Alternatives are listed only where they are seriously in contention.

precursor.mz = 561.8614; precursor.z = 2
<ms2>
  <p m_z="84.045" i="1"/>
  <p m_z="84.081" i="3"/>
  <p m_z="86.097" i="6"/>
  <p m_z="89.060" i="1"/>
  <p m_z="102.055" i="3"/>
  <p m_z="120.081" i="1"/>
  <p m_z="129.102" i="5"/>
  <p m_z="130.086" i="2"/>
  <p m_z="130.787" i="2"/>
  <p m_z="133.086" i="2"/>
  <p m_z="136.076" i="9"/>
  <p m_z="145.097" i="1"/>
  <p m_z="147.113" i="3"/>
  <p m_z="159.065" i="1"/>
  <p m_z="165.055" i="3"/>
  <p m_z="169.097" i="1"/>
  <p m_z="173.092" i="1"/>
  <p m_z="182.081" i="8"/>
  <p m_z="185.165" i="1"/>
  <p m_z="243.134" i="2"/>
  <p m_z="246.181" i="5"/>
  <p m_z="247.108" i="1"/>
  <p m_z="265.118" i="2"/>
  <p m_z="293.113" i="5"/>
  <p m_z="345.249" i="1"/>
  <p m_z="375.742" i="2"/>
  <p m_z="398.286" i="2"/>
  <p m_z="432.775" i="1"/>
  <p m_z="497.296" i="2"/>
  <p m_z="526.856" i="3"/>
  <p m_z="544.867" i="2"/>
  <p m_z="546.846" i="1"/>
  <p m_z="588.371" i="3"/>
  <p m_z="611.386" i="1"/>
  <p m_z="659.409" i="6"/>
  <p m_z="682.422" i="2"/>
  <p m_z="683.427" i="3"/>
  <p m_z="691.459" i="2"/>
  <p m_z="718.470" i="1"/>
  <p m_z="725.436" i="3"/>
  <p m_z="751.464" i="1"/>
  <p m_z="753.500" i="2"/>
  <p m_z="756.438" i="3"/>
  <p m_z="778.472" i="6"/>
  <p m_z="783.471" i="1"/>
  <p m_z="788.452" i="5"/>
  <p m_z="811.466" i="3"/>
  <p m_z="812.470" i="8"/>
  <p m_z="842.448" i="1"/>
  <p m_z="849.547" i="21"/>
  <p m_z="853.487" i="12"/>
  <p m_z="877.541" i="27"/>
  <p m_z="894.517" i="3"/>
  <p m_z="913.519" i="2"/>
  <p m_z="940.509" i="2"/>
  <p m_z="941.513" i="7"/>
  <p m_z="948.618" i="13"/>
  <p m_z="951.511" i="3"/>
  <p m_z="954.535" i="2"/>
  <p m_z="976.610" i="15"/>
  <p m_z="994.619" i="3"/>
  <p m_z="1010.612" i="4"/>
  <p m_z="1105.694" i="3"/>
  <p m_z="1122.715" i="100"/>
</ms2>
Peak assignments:
m/z 147.113: y1
m/z 246.181: y2
m/z 345.249: y3
m/z 725.436: y6
m/z 398.286: b3
m/z 778.472: b6
m/z 877.541: b7
m/z 976.610: b8
m/z 129.102: y1-H2O
m/z 130.086: y1-NH3
m/z 849.547: a7
m/z 948.618: a8
m/z 1122.715: precursor
m/z 84.081: immonium K-NH3
m/z 86.097: immonium L/I
Matches: {"RIKPPWVVK": 0.99}
Modifications: none
Elemental formula: C55H91N15O10
Calculated monoisotopic mass: 1121.7073 Da
Mass error: +0.8 ppm
Intensity explained: 60%
From protein: Polycomb group protein ASXL1 (ASXL1, Q8IXJ9)
Protein positions: 578-586
Measured neutral mass: 1121.708 Da
Order taken from the database: R1-K3, P4-W6
Likely interfering peptide: VLREIAEEY/2 at m/z 561.30, with y1 182.081, b5 611.386, b6 682.422, b7 811.466, b8 940.509

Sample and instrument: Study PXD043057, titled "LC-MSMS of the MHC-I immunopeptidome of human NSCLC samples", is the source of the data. The specimen is from Homo sapiens. No protease step here; the peptides were measured undigested. Instrument | orbitrap.